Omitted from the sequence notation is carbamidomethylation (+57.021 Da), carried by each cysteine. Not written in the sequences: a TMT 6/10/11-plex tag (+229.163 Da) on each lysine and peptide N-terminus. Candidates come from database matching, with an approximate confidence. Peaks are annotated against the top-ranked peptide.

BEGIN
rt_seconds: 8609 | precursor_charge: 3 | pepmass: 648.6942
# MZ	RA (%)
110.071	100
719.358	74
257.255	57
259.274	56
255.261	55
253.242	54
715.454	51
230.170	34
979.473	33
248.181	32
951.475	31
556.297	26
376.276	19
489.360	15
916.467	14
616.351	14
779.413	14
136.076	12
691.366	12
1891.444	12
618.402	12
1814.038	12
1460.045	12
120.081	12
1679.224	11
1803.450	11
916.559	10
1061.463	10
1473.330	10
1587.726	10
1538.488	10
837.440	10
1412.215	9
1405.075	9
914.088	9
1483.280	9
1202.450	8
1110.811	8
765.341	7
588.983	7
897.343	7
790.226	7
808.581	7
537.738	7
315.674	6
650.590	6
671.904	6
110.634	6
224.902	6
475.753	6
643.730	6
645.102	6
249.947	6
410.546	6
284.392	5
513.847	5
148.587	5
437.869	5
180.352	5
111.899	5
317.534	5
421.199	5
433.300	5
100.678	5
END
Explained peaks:
mz,ion
376.276,y1
489.360,y2
618.402,y3
715.454,y4
556.297,b2
719.358,b3
979.473,b5
691.366,a3
951.475,a5
110.071,immonium H
136.076,immonium Y
230.170,tag ion
Interpretation: YYYPYHLPELK
Estimated confidence: 99%
Not ruled out: none in contention
Chemical formula: C91[13C]8H140N16[15N]2O22
Error: +0.5 ppm
Matched intensity: 40%
Backbone bonds with an ion: 7 of 10
Protein match: RING-type E3 ubiquitin transferase (MGAL_10B063918, A0A8B6CCB1)
Species: Mytilus galloprovincialis

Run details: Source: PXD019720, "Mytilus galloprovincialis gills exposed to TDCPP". The sample was obtained from Mytilus galloprovincialis. Conditions of this sample: run type: fraction series; material: gills; mixed conditions: control, solvent control (acetone) and TDCPP 10 µg/L at 7 and 28 days; extract: high pH reversed-phase peptide fraction; fraction: fraction 8. Digestion: trypsin. The measurements were made on LTQ Orbitrap Elite.